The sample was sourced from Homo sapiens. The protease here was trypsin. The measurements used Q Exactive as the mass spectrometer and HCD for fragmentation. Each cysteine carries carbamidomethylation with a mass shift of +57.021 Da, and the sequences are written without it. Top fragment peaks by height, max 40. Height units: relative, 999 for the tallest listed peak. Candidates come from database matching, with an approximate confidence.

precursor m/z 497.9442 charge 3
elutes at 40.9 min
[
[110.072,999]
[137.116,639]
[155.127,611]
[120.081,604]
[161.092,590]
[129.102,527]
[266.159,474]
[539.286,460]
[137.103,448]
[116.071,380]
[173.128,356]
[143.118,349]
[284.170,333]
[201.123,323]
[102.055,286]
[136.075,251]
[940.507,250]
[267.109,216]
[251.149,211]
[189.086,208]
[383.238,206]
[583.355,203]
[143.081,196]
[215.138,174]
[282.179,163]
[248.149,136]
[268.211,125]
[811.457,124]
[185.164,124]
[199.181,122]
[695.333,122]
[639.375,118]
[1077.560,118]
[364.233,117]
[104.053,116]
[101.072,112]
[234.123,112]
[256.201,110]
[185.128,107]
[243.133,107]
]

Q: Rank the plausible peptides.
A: TSLLHEEVSLVEK(+8.01) (0.99)

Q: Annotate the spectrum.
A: 155.127: y1, 284.170: y2, 383.238: y3, 583.355: y5, 811.457: y7, 940.507: y8, 1077.560: y9, 539.286: y9^2+, 189.086: b2, 137.116: y1-H2O, 266.159: y2-H2O, 161.092: a2, 173.128: SL-CO internal, 201.123: SL internal, 251.149: LH internal, 267.109: HE internal, 364.233: LLH internal, 102.055: immonium E, 110.072: immonium H

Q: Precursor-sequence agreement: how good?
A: The error is +2.4 ppm, given a calculated m/z of 497.9430.

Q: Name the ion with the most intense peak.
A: The annotation at m/z 110.072 is immonium H, which stands for the immonium ion of histidine.

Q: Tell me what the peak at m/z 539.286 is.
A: The ion at m/z 539.286 is y9^2+, corresponding to the last 9 residues (HEEVSLVEK), charge 2+.